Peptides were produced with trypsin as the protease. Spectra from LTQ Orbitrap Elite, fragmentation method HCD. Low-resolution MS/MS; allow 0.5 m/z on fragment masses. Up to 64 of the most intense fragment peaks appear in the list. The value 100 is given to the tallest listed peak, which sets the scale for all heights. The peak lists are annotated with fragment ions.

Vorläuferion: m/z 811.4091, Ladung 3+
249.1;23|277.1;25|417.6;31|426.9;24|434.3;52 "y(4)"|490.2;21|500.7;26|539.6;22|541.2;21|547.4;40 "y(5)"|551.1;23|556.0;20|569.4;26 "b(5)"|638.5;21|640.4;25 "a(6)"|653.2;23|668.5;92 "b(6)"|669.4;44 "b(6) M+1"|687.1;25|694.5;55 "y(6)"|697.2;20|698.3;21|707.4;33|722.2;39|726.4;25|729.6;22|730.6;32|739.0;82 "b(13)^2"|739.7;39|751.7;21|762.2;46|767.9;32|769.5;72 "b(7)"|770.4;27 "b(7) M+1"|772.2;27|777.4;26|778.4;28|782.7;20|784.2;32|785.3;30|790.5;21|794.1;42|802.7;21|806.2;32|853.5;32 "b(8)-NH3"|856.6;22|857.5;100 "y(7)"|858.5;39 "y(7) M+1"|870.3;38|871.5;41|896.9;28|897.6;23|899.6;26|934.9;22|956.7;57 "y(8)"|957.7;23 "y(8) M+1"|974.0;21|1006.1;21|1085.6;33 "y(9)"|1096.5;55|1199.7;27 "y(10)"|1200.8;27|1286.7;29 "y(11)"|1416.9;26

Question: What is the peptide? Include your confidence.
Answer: NRLNAVTTM[Oxidation]ESNEVYFISTVK [99%]